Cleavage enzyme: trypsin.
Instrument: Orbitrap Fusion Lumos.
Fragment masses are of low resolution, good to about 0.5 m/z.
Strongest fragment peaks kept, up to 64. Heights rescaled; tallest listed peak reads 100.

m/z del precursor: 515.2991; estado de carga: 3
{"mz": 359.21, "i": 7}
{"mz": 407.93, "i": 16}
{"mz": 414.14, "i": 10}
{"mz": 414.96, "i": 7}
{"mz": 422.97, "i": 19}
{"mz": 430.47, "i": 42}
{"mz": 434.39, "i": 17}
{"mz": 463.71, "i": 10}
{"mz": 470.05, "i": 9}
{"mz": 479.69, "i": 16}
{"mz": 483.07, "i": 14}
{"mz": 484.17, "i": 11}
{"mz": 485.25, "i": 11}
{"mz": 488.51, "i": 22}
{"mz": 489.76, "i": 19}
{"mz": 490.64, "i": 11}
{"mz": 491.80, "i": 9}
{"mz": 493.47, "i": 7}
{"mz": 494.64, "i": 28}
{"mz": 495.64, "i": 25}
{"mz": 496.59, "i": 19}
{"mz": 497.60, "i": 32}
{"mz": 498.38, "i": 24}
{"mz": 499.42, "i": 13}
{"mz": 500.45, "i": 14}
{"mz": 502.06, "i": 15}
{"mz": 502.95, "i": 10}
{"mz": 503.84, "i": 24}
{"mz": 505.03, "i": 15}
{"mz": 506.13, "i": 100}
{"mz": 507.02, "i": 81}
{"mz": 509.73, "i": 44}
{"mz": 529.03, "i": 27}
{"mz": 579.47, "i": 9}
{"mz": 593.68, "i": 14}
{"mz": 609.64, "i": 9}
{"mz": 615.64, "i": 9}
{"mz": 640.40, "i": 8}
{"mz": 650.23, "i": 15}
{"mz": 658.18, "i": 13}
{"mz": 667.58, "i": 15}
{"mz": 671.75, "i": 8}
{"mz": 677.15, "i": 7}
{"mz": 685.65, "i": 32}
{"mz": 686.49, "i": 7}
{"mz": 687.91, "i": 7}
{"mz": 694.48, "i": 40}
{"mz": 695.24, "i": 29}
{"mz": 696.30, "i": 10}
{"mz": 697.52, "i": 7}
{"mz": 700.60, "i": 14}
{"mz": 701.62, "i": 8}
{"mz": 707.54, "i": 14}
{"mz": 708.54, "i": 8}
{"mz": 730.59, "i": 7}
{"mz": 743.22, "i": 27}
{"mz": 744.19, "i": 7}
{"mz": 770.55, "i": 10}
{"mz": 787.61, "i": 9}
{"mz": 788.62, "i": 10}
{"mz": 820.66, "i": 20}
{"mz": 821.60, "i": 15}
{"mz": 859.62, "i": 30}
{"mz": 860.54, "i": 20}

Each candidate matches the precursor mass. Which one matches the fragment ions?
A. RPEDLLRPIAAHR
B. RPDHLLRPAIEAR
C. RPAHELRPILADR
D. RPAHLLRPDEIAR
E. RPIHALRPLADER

Candidate D.

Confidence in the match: firm
Assigned peaks:
  359.21 y3
  422.97 b7 2+
  509.73 precursor-H2O 3+
  529.03 b9 2+
  685.65 b12 2+
  694.48 y12 2+